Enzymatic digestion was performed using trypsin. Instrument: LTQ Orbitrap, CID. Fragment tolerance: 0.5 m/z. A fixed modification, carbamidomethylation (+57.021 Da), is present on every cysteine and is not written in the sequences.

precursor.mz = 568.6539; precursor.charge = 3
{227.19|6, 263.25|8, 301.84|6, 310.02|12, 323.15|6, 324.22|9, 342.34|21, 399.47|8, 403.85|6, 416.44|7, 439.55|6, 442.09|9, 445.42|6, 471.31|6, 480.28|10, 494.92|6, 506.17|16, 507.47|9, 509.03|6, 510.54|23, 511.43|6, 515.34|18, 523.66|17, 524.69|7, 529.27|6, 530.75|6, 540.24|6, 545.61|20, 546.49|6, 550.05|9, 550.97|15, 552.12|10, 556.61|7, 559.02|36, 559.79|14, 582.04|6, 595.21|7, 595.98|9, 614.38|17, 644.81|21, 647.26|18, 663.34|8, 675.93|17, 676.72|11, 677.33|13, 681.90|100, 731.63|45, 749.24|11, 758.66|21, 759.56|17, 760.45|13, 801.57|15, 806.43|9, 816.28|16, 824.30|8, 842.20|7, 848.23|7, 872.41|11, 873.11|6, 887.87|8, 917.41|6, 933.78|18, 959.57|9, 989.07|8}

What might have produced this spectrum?
GGKVPAHIQAMVVPGSR [very high, 99%]

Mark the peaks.
324.22 b4-18 or b7^2 | 342.34 b4 | 416.44 y4 | 480.28 b10^2 | 515.34 y5 | 529.27 y10^2 | 614.38 y6 | 644.81 b13^2 | 647.26 b7 | 681.90 y13^2 | 731.63 y14^2 | 816.28 y8 | 824.30 y16^2 | 959.57 b10

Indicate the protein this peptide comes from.
3-isopropylmalate dehydratase large subunit (leuC, A0A2T5IAZ2), residues 354 to 370.

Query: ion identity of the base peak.
The peak at m/z 681.90 is the ion y13^2, which here means the last 13 residues (PAHIQAMVVPGSR), charge 2+.

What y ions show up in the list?
y4, y5, y6, y8, y10, y13, y14 and y16.

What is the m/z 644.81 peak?
The identity of the m/z 644.81 peak is b13^2: the first 13 residues (GGKVPAHIQAMVV), charge 2+.